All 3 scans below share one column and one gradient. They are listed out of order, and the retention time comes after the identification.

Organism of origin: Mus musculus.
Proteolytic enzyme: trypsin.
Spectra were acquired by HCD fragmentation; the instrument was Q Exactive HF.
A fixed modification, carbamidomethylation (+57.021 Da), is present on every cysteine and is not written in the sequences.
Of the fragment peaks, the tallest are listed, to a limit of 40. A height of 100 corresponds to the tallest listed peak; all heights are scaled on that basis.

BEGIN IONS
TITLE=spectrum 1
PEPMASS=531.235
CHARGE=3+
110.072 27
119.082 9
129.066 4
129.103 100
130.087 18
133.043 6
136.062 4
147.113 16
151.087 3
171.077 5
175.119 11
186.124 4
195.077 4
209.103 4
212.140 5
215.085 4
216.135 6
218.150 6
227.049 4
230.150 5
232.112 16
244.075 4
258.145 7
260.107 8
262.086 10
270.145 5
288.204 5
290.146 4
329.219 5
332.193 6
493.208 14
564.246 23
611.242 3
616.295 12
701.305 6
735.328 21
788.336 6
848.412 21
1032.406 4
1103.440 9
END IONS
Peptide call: KTCVADESHAGCEK, very high
Marked peaks: 129.103 [y_1-18]; 110.072 [imm(H)]; 564.246 [y_5]; 130.087 [y_1-17]; 147.113 [y_1]; 493.208 [y_4]; 1103.440 [y_10]; 258.145 [y_2-18]; 133.043 [imm(C(cam))]; 788.336 [y_7]; 701.305 [y_6]; 230.150 [b_2]; 212.140 [b_2-18]; 1032.406 [y_9]
Elution time: 8.2 minutes

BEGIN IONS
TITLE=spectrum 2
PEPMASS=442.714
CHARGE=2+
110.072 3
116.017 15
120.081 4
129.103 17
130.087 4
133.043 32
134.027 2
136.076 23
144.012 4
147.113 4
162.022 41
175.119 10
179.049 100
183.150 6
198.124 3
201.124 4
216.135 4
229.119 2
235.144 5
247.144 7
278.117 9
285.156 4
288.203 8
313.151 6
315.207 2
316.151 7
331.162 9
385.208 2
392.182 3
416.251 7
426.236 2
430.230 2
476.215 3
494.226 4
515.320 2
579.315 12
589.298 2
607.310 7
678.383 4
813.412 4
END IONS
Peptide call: KSDIYVC, high
Marked peaks: 179.049 [y_1]; 133.043 [imm(C(cam))]; 136.076 [imm(Y)]; 579.315 [a_5]; 278.117 [y_2]; 331.162 [b_3]; 316.151 [int SDI]; 607.310 [b_5]; 313.151 [b_3-18]; 201.124 [int DI-28]; 216.135 [b_2]; 392.182 [int DIY]; 198.124 [b_2-18]; 589.298 [b_5-18]; 426.236 [b_4-18]; 229.119 [int DI]
Elution time: 27.8 minutes

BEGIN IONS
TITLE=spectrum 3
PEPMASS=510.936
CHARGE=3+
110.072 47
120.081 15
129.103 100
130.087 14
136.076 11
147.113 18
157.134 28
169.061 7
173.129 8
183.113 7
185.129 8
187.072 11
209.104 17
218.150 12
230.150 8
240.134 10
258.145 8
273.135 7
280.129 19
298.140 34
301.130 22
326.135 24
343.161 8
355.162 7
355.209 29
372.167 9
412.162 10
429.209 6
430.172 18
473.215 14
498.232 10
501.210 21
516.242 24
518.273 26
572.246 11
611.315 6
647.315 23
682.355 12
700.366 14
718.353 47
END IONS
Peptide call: ALKEGGGSLAEYHAK, very high
Marked peaks: 129.103 [y_1-18]; 718.353 [y_6]; 110.072 [imm(H)]; 355.209 [y_3]; 157.134 [a_2]; 518.273 [y_4]; 647.315 [y_5]; 501.210 [int AEYH]; 430.172 [int EYH]; 147.113 [y_1]; 700.366 [b_8]; 130.087 [y_1-17]; 218.150 [y_2]; 682.355 [b_8-18]; 136.076 [imm(Y)]; 412.162 [int EYH-18]; 240.134 [int GSL-18]; 372.167 [int YHA]; 258.145 [int GSL]; 185.129 [b_2]
Elution time: 45.4 minutes